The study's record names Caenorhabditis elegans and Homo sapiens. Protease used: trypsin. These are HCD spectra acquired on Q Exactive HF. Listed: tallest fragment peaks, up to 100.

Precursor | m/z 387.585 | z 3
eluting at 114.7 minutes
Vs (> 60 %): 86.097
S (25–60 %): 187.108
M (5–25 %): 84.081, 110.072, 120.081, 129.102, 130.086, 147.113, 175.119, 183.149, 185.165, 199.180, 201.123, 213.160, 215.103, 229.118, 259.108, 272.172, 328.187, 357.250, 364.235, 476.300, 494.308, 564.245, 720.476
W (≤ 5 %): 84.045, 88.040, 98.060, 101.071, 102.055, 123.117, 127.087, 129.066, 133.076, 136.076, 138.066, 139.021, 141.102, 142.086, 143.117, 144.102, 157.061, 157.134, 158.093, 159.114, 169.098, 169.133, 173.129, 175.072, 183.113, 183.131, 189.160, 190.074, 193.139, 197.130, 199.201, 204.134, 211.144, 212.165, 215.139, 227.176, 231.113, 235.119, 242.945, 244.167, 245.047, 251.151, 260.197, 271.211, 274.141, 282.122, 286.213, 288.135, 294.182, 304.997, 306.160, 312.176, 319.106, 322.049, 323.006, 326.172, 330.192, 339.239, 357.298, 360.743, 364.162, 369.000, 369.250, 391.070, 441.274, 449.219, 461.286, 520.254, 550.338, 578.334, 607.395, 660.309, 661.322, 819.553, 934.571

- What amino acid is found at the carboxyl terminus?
  It is lysine (K).

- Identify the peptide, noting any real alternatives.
  IIDVLLHPIK
Posterior probability: 0.99

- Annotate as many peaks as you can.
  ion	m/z
imm(K-NH3)	84.081
imm(L/I)	86.097
imm(D)	88.040
imm(H)	110.072
y1-H2O	129.102
y1-NH3	130.086
y1	147.113
a2	199.180
b2	227.176
y2	260.197
int. IDV	328.187
y3-H2O	339.239
y3	357.250
y6^2+	360.743
int. LLH	364.235
b4	441.274
int. LLHP	461.286
y4-H2O	476.300
y4	494.308
y5	607.395
y6	720.476
y7	819.553
y8	934.571